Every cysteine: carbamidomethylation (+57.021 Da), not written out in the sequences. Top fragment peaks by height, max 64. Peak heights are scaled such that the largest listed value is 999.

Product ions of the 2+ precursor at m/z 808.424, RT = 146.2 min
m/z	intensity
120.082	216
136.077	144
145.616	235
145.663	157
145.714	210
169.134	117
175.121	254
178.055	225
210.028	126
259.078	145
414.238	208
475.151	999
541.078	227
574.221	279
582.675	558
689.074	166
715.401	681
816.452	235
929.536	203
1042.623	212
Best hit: (pyro)-QM(ox)TDVLLTPATDALK [0.90]
Calculated monoisotopic mass: 1614.8175 Da
Explained intensity: 49%
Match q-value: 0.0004
Taxon: Homo sapiens
Measured neutral mass: 1614.833 Da
Labelled peaks: y7 715.40; y8 816.45; y9 929.54; y10 1042.62; b2 259.08; b4 475.15; b5 574.22

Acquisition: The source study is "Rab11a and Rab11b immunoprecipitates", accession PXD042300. Organism of origin: Homo sapiens. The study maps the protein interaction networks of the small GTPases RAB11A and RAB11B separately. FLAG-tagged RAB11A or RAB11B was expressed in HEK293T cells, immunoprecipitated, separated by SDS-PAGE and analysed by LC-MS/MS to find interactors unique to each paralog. Experimental condition: strain: HEK293T; material: cell lysate immunoprecipitate; genotype: transient overexpression of 3xFLAG-RAB11B; treatment: pull-down bait: FLAG-RAB11B; extract: anti-FLAG M2 immunoprecipitate, SDS-PAGE in-gel trypsin digest. Protease for the digest: trypsin. MS2 spectra: HCD, acquired on Q Exactive HF.